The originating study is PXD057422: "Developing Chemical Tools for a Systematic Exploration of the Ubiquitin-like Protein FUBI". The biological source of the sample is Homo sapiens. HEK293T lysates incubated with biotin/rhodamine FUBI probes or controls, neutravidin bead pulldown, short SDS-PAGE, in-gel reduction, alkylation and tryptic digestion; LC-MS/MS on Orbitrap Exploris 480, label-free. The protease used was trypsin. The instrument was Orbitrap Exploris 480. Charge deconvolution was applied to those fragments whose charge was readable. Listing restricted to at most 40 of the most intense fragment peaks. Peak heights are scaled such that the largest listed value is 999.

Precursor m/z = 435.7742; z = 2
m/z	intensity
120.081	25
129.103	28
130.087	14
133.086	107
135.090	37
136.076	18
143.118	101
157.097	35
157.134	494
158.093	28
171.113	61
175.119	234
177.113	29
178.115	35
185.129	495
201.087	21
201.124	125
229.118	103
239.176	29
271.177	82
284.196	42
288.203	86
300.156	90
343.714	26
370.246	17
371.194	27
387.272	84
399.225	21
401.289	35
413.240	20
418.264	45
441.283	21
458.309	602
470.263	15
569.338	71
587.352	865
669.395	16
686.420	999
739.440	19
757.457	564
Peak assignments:
175.119,y1 +R
288.203,y2 +L
387.272,y3 +V
458.309,y4 +A
587.352,y5 +E
686.420,y6 +V
343.714,y6^2
757.457,y7 +A
185.129,b2 +LA
284.196,b3 +V
413.240,b4 +E
158.093,y1-17
271.177,y2-17
370.246,y3-17
441.283,y4-17
569.338,y5-18
669.395,y6-17
739.440,y7-18
157.134,a2
143.118,internal AV-28
171.113,internal AV
201.087,internal EA
201.124,internal VE-28
229.118,internal VE
300.156,internal AVE
371.194,internal AVEA
399.225,internal VEAV
Call: LAVEAVLR
ID confidence: 90%
Other contenders: n/a
Share of listed intensity explained: 92%; Bond coverage: 7 of 7; Order not shown by the fragments: none